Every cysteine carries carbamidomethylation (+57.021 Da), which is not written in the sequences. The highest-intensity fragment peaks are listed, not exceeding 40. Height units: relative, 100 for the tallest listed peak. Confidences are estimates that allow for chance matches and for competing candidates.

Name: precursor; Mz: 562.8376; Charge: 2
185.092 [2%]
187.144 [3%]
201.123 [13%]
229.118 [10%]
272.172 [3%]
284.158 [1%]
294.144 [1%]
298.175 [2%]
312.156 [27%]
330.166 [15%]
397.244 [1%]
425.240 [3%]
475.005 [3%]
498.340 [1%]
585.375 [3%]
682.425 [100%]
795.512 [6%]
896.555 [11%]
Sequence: DLTIPSLIPR (0.99)
Elemental formula: C51H89N13O15 | Calculated mass: 1123.6601 Da | Precursor mass error: +0.5 ppm | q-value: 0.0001 | Species: Trichoplusia ni
Interpreted peaks:
185.092 int(PS)
201.123 a2
229.118 b2
272.172 y2
298.175 int(IPS)
312.156 b3-H2O
330.166 b3
425.240 b4-H2O
498.340 y4
585.375 y5
682.425 y6
795.512 y7
896.555 y8

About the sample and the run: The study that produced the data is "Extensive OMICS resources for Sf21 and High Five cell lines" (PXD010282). Species listed for the study: Spodoptera frugiperda and Trichoplusia ni. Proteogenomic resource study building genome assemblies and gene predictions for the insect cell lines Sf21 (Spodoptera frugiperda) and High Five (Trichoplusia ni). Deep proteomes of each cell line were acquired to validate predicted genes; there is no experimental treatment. Sample conditions: strain: High Five; material: cells; extract: tryptic peptides, high pH reversed-phase prefractionated; method: MaxQuant Andromeda peak list, HCD FTMS. Digestion: trypsin. Fragment peaks have been charge-reduced to 1+ wherever their charge could be determined.